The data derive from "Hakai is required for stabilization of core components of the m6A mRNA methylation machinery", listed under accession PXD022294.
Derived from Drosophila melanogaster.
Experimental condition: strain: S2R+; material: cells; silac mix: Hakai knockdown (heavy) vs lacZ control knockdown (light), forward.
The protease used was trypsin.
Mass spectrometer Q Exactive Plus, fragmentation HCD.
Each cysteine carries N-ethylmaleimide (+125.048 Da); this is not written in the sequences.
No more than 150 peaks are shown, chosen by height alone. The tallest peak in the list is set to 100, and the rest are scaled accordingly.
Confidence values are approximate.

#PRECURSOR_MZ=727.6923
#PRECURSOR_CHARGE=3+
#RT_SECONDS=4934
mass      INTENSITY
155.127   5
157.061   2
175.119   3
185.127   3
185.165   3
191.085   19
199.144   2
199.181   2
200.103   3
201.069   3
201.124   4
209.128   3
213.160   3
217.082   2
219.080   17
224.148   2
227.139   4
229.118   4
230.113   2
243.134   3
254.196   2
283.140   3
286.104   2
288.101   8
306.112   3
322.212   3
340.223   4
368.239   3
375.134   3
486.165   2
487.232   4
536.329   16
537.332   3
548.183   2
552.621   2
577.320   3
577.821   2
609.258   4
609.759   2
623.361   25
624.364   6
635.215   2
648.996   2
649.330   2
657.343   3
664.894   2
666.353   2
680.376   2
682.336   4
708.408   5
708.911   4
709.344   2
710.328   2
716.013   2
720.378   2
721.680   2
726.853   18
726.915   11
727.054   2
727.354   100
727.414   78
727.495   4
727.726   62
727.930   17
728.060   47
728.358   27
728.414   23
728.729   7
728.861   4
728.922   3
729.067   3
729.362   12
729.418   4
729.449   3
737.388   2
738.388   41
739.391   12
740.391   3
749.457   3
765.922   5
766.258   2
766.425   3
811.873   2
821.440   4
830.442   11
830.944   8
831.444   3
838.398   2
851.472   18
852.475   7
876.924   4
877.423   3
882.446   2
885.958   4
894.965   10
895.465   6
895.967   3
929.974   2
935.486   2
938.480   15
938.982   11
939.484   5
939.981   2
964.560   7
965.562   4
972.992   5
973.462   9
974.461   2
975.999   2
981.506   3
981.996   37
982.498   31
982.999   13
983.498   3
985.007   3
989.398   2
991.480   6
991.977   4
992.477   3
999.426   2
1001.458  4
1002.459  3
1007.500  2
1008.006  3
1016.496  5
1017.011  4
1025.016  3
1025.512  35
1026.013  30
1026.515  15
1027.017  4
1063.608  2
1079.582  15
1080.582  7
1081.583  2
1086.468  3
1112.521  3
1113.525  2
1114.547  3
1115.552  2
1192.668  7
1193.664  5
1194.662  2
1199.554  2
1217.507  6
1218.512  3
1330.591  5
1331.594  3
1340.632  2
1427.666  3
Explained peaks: 155.127 = y1; 254.196 = y2; 368.239 = y3; 536.329 = y5; 623.361 = y6; 738.388 = y7; 851.472 = y8; 964.560 = y9; 1079.582 = y10; 1192.668 = y11; 664.894 = y12++; 708.408 = y13++; 765.922 = y14++; 830.442 = y15++; 894.965 = y16++; 938.480 = y17++; 981.996 = y18++; 1025.512 = y19++; 219.080 = b2; 306.112 = b3; 989.398 = b9; 1217.507 = b11; 609.258 = b11++; 1330.591 = b12; 720.378 = y7-H2O; 821.440 = y15-H2O++; 885.958 = y16-H2O++; 929.974 = y17-NH3++; 972.992 = y18-H2O++; 201.069 = b2-H2O; 288.101 = b3-H2O; 375.134 = b4-H2O; 191.085 = a2; 721.680 = precursor-H2O+++; 201.124 = internal-ID-CO; 217.082 = internal-SE; 224.148 = internal-SK(+8.01); 229.118 = internal-ID; 283.140 = internal-PAN; 537.332 = y5 isotope; 609.759 = b11++ isotope; 624.364 = y6 isotope; 708.911 = y13++ isotope; 739.391 = y7 isotope; 740.391 = y7 2nd isotope; 766.425 = y14++ isotope; 830.944 = y15++ isotope; 831.444 = y15++ 2nd isotope; 852.475 = y8 isotope; 895.465 = y16++ isotope; 895.967 = y16++ 2nd isotope; 938.982 = y17++ isotope; 939.484 = y17++ 2nd isotope; 939.981 = y17++ 3rd isotope; 965.562 = y9 isotope; 982.498 = y18++ isotope; 982.999 = y18++ 2nd isotope; 983.498 = y18++ 3rd isotope; 1026.013 = y19++ isotope; 1026.515 = y19++ 2nd isotope; 1027.017 = y19++ 3rd isotope; 1080.582 = y10 isotope; 1081.583 = y10 2nd isotope; 1193.664 = y11 isotope; 1194.662 = y11 2nd isotope; 1218.512 = b11 isotope; 1331.594 = b12 isotope
Top hit: MSSSEEDSK(+8.01)IDLLDSPANVK(+8.01)
Assignment confidence: near certain, 99%
Formula: C77[13C]12H149N19[15N]4O37S
Calculated mass: 2180.0489 Da
Precursor error: +2.8 ppm
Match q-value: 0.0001
Source protein: Tyrosine--tRNA ligase (TyrRS, Q9VV60)
Species: Drosophila melanogaster
Observed mass: 2180.055 Da